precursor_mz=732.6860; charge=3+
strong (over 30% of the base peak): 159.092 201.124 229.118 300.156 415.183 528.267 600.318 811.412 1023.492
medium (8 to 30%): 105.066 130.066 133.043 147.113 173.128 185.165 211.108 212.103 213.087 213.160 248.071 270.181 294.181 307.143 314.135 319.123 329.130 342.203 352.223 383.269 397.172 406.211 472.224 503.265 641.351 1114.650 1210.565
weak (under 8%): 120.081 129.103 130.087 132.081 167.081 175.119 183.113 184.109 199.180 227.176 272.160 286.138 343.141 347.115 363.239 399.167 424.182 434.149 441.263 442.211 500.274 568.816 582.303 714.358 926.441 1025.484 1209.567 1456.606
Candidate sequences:
* [+27.9949]-SLADLIVSC[+57.0215]WPDPNPPVC[+57.0215]K (fairly high)
Mods: formylation on the N-terminus, carbamidomethylation on C9 and carbamidomethylation on C18
Elemental formula: C97H150N24O30S2
Theoretical neutral mass: 2195.0391 Da
Precursor error: -1.3 ppm
Share of listed intensity explained: 82%
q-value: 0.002
Organism: Mus musculus
Residues the ladder does not order: S1-L2, V7-C9
Fragment assignments: 129.103 y1-H2O, 130.087 y1-NH3, 133.043 imm C(cam), 147.113 y1, 159.092 imm W, 184.109 internal PN-CO, 185.165 internal IV-CO, 199.180 internal LI-CO, 201.124 a2, 211.108 b2-H2O, 212.103 internal PN, 213.087 internal PD, 213.160 internal IV, 227.176 internal LI, 229.118 b2, 248.071 internal SC[+57.0215], 272.160 a3, 294.181 internal PPV, 300.156 b3, 307.143 y2, 319.123 internal C[+57.0215]W-CO, 342.203 internal DLI, 347.115 internal C[+57.0215]W, 397.172 b4-H2O, 399.167 internal WPD, 406.211 y3, 415.183 b4, 424.182 internal PDPN, 434.149 internal SC[+57.0215]W, 500.274 a5, 503.265 y4, 528.267 b5, 600.318 y5, 641.351 b6, 714.358 y6, 811.412 y7, 926.441 y8, 1023.492 y9, 1209.567 y10, 1210.565 y10 M+1

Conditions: The sample under study is from Mus musculus. The proteins had been digested by trypsin. Spectra from Q Exactive HF, fragmentation method HCD.